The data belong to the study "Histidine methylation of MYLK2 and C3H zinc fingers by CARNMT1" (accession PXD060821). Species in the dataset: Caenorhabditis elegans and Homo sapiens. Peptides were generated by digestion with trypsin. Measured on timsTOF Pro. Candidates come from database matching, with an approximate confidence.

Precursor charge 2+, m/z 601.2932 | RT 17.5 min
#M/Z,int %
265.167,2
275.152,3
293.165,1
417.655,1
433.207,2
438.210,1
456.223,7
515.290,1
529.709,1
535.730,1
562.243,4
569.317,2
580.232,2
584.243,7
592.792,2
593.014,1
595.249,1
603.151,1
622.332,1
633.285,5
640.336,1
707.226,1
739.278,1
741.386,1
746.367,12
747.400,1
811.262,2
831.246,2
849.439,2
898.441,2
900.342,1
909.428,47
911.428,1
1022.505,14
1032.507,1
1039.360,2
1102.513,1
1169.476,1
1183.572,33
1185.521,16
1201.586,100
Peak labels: 433.207: y3; 562.243: y4; 633.285: y5; 746.367: y6; 909.428: y7; 1022.505: y8; 293.165: b2; 456.223: b3; 569.317: b4; 640.336: b5; 898.441: b7; 275.152: b2-H2O; 438.210: b3-H2O; 622.332: b5-H2O; 265.167: a2; 592.792: prec-NH3++; 1201.586: prec
What it could be:
1. [+42.0106]-HLYLAEEER | probable
PTMs: acetylation on the N-terminus; Calculated mass: 1200.5775 Da; Precursor mass error: -4.7 ppm; Share of listed intensity explained: 71%; Bond coverage: 7 of 8; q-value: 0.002; Neutral mass: 1200.572 Da; Stretches of unproven order: E8-R9